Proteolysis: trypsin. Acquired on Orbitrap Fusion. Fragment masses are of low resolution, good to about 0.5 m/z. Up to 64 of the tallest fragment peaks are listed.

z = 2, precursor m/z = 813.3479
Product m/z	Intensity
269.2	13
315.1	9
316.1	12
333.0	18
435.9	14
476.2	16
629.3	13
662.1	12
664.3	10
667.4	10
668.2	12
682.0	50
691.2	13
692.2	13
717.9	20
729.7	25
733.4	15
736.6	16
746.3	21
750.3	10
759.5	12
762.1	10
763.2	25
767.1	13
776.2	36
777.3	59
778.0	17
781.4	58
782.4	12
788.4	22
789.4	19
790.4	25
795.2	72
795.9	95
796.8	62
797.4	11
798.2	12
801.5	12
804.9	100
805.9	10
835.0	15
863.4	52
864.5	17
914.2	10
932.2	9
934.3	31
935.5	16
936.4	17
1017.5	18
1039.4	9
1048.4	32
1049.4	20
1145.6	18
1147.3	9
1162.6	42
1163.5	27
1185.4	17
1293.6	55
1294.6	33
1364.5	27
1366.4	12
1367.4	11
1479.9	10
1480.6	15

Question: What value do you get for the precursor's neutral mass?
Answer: 1624.681 Da. Working: subtract the proton mass 1.00728 from the m/z, then multiply by 2.

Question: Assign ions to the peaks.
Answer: [(315.1, "b3-H2O"), (316.1, "b3-NH3"), (333.0, "b3"), (476.2, "y4"), (664.3, "a6"), (692.2, "b6"), (763.2, "b7"), (776.2, "y7"), (863.4, "y8"), (864.5, "y8 13C"), (934.3, "y9"), (935.5, "y9 13C"), (1048.4, "y10"), (1049.4, "y10 13C"), (1162.6, "y11"), (1163.5, "y11 13C"), (1293.6, "y12"), (1294.6, "y12 13C"), (1364.5, "y13"), (1366.4, "b13"), (1367.4, "b13 13C")]

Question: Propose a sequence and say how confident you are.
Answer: M[Oxidation]NAMNNASDNASELK
Posterior probability: 0.99

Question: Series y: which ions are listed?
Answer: y4, y7, y8, y9, y10, y11, y12 and y13.

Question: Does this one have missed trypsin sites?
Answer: Zero.

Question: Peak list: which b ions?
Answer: b3, b6, b7 and b13.